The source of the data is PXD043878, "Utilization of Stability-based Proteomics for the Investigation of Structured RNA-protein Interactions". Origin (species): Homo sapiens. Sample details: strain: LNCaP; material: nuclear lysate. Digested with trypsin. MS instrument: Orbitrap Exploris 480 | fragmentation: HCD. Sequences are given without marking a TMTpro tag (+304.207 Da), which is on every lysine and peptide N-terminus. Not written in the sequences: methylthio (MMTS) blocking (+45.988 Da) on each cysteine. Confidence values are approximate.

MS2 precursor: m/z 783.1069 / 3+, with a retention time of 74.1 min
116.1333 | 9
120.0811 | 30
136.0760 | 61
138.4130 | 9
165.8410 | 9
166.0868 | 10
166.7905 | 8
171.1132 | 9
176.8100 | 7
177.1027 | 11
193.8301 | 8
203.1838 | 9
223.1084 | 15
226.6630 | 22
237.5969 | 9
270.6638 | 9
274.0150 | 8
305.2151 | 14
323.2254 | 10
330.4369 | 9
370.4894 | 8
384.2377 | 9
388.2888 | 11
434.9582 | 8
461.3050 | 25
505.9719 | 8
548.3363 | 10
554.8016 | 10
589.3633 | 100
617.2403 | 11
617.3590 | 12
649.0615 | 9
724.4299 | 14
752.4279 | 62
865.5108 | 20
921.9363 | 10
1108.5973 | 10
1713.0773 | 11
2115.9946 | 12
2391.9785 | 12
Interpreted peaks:
- y1 +F, 166.0868
- y2 +G, 223.1084
- b2 +GV, 461.3050
- b3 +Q, 589.3633
- b4 +Y, 752.4279
- b5 +L, 865.5108
- b7 +NE, 1108.5973
- a4, 724.4299
- VA internal, 171.1132
- KD internal, 548.3363
- imm. F, 120.0811
- imm. Y, 136.0760
- cleaved tag, 305.2151
Likeliest peptide: GVQYLNEIKDSVVAGF (very likely)
Formula: C95[13C]14H173N21[15N]4O31; Calculated mass: 2346.3080 Da; Bond coverage: 7 of 15; Species: Homo sapiens; Precursor neutral mass: 2346.299 Da